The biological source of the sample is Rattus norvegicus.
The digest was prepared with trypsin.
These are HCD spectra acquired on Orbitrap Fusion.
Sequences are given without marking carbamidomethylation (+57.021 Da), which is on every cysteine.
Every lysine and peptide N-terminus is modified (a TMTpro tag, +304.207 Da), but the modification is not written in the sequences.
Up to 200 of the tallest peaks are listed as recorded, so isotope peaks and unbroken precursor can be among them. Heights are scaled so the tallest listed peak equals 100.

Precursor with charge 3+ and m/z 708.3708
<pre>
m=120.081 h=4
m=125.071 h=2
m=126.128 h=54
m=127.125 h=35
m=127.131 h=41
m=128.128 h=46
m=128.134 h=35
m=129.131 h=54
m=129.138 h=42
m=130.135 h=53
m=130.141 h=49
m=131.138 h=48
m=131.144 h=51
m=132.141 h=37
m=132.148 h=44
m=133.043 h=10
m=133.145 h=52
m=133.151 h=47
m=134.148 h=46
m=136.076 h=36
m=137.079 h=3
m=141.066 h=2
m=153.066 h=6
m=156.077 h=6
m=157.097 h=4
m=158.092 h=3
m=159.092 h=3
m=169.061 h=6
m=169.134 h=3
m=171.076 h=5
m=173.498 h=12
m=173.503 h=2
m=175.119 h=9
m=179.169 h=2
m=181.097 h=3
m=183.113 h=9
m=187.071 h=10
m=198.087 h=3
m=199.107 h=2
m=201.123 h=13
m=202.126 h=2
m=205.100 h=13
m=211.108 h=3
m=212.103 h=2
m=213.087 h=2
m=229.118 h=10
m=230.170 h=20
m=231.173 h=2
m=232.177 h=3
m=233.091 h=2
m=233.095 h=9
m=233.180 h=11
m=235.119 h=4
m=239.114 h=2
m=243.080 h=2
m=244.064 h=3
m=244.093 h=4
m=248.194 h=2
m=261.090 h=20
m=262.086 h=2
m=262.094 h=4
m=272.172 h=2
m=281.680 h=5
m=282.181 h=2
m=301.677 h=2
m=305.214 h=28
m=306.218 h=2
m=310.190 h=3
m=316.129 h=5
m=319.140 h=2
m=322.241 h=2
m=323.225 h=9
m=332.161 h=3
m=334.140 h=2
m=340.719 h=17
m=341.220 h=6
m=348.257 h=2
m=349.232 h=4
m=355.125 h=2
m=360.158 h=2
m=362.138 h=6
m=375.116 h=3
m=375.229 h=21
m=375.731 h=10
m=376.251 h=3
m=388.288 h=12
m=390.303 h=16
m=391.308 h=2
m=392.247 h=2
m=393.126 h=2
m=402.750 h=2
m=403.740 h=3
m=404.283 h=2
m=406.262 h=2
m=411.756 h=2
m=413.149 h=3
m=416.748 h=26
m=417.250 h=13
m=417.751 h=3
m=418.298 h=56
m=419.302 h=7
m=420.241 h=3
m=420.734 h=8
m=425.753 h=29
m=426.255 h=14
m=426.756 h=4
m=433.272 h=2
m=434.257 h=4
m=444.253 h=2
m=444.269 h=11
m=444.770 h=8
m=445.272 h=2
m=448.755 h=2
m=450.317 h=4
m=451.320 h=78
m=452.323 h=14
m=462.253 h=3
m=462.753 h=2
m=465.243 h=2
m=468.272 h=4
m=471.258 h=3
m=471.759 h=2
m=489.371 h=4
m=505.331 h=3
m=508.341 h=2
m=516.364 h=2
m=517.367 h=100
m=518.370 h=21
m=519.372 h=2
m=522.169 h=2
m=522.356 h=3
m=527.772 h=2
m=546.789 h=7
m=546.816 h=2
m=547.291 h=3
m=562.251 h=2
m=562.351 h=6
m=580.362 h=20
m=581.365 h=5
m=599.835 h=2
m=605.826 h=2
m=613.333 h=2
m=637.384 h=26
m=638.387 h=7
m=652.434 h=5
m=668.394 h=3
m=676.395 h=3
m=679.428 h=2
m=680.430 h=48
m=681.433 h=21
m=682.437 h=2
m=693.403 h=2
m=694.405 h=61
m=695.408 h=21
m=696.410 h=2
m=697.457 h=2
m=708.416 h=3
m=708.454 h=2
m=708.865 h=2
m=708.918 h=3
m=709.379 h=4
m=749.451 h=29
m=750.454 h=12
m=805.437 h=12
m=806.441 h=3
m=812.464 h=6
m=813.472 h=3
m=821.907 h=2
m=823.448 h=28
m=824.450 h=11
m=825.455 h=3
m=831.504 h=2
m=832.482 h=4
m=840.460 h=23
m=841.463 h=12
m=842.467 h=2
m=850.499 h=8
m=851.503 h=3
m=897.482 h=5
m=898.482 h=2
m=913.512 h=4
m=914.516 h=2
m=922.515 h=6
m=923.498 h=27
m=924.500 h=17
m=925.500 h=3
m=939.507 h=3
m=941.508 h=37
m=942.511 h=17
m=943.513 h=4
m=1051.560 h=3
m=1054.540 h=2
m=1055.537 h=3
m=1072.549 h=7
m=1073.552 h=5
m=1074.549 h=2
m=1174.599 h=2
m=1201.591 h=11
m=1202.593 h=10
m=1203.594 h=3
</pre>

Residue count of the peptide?
Length: 13 residues.

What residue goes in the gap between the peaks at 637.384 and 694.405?
Between the peaks lies a gap of 57.021, matching glycine (G), for which the residue mass is 57.021.

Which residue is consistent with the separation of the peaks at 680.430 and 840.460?
The residue mass of cysteine (C) with carbamidomethylation is 160.031, which matches the gap of 160.030.

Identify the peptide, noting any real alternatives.
1. IVYCTMEVEGGEK, secure

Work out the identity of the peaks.
  126.128 reporter
  127.125 reporter
  127.131 reporter
  128.128 reporter
  128.134 reporter
  129.131 reporter
  129.138 reporter
  130.135 reporter
  130.141 reporter
  131.138 reporter
  131.144 reporter
  132.141 reporter
  132.148 reporter
  133.043 C(cam) immonium
  133.145 reporter
  133.151 reporter
  134.148 reporter
  136.076 Y immonium
  137.079 Y immonium isotope
  169.061 internal-EG-H2O
  187.071 internal-EG
  201.123 internal-EV-CO
  202.126 internal-EV-CO isotope
  205.100 internal-TM-CO
  211.108 internal-EV-H2O
  229.118 internal-EV
  233.095 internal-TM
  243.080 internal-ME-H2O
  244.093 internal-EGG
  261.090 internal-ME
  262.086 internal-CT
  262.094 internal-ME isotope
  281.680 y2-H2O++
  282.181 y2-H2O++ isotope
  305.214 tag ion
  306.218 tag ion isotope
  310.190 y3-H2O++
  360.158 internal-MEV
  362.138 internal-TME
  375.116 internal-CTM-H2O
  390.303 a1
  391.308 a1 isotope
  393.126 internal-CTM
  418.298 b1
  419.302 b1 isotope
  451.320 y1
  452.323 y1 isotope
  489.371 a2
  517.367 b2
  518.370 b2 isotope
  519.372 b2 2nd isotope
  522.169 internal-CTME
  562.351 y2-H2O
  580.362 y2
  581.365 y2 isotope
  637.384 y3
  638.387 y3 isotope
  652.434 a3
  676.395 y4-H2O
  680.430 b3
  681.433 b3 isotope
  682.437 b3 2nd isotope
  694.405 y4
  695.408 y4 isotope
  696.410 y4 2nd isotope
  805.437 y5-H2O
  806.441 y5-H2O isotope
  812.464 a4
  813.472 a4 isotope
  823.448 y5
  824.450 y5 isotope
  825.455 y5 2nd isotope
  840.460 b4
  841.463 b4 isotope
  842.467 b4 2nd isotope
  913.512 a5
  914.516 a5 isotope
  922.515 y6
  923.498 b5-H2O
  924.500 b5-H2O isotope
  925.500 b5-H2O 2nd isotope
  941.508 b5
  942.511 b5 isotope
  943.513 b5 2nd isotope
  1051.560 y7
  1054.540 b6-H2O
  1072.549 b6
  1073.552 b6 isotope
  1074.549 b6 2nd isotope
  1201.591 b7
  1202.593 b7 isotope
  1203.594 b7 2nd isotope